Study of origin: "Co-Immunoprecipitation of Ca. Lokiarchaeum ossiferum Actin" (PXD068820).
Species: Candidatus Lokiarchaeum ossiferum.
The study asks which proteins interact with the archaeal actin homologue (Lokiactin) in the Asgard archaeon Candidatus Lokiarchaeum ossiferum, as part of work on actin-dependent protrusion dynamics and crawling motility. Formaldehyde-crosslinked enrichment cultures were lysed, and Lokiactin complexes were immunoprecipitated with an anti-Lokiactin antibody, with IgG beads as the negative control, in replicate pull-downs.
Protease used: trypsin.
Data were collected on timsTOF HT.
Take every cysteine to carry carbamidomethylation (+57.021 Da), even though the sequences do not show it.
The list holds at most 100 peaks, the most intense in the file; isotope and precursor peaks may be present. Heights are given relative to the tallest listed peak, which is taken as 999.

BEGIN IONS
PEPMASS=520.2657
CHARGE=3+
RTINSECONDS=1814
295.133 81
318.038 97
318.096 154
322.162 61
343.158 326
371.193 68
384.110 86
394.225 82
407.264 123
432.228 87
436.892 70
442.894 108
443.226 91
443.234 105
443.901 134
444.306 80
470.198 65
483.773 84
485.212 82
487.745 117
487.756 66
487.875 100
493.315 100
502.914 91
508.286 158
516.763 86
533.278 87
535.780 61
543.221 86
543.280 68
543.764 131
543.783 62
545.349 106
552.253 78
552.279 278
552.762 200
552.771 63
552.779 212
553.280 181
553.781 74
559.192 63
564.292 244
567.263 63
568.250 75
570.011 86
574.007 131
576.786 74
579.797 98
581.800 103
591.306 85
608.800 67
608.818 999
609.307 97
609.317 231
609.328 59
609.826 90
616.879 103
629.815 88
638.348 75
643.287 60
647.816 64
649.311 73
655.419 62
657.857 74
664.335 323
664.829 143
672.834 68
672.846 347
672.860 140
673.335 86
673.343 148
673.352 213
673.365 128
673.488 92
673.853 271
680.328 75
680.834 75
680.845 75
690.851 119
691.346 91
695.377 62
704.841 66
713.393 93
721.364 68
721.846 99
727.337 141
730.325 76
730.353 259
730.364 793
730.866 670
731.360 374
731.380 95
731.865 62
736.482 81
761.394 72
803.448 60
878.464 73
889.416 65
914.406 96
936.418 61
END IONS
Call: VDQLENEADTLRR (confidence 0.99)
Mods: none | Formula: C63H107N21O25 | Calculated mass: 1557.7747 Da | Mass error: +0.4 ppm | Explained intensity: 41% | Bond coverage: 7 of 12 | Protein match: DUF47 family protein (NEF87_002758, A0ABY6HSZ2) | Species: Candidatus Lokiarchaeum
Ions assigned: 444.31 [y3], 545.35 [y4], 487.76 [y8++], 552.28 [y9++], 608.82 [y10++], 672.85 [y11++], 730.36 [y12++], 343.16 [b3], 713.39 [y6-H2O], 543.28 [y9-H2O++], 543.76 [y9-NH3++], 664.34 [y11-NH3++], 721.36 [y12-H2O++], 721.85 [y12-NH3++], 568.25 [b5-NH3], 371.19 [int. QLE], 543.78 [y9-H2O++ isotope], 552.78 [y9++ isotope], 553.28 [y9++ 2nd isotope], 553.78 [y9++ 3rd isotope], 609.32 [y10++ isotope], 673.34 [y11++ isotope], 730.87 [y12++ isotope]